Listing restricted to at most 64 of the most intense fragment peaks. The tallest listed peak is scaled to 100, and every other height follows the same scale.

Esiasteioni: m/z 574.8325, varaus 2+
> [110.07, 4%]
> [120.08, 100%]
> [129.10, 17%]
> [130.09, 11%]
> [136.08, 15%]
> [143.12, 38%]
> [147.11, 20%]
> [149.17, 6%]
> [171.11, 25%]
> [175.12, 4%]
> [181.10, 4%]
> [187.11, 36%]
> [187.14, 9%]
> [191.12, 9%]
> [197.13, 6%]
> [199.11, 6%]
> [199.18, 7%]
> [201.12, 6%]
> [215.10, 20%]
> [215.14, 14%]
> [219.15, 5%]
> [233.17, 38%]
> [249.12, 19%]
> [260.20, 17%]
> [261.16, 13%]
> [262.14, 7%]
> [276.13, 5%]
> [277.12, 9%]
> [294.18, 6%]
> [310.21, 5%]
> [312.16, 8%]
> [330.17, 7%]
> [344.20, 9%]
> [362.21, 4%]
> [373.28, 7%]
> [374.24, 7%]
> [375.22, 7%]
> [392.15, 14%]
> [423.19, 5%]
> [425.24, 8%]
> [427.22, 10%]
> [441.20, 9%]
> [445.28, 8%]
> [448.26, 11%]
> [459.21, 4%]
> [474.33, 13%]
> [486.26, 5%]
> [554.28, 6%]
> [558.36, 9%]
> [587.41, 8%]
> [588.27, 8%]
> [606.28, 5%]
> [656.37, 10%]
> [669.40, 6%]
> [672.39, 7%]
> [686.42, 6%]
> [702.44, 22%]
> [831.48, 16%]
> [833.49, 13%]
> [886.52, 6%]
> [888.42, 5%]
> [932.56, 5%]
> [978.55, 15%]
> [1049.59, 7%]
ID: VAFEDITILK 99%
Modifications: none; Molecular formula: C54H89N11O16; Calculated mass: 1147.6489 Da; Order not fixed by the main ion series: none
Assignments: 120.08 (imm. F), 143.12 (a2), 171.11 (b2), 702.44 (y6), 147.11 (y1), 129.10 (y1-H2O), 260.20 (y2), 831.48 (y7), 978.55 (y8), 392.15 (int FED), 474.33 (y4), 130.09 (y1-NH3), 587.41 (y5), 312.16 (int DIT-H2O), 330.17 (int DIT), 373.28 (y3), 1049.59 (y9), 459.21 (int EDIT)

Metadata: Sample origin: Fusobacterium nucleatum subsp. nucleatum ATCC 23726. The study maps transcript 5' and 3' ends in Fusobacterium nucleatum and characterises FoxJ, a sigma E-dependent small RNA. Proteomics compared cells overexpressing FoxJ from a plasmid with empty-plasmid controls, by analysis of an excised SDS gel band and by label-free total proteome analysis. The sample: strain: ATCC 23726; material: cells; genome: NZ_CP028109.1. Enzyme used for proteolysis: trypsin. Acquisition details: instrument Orbitrap Fusion, fragmentation HCD.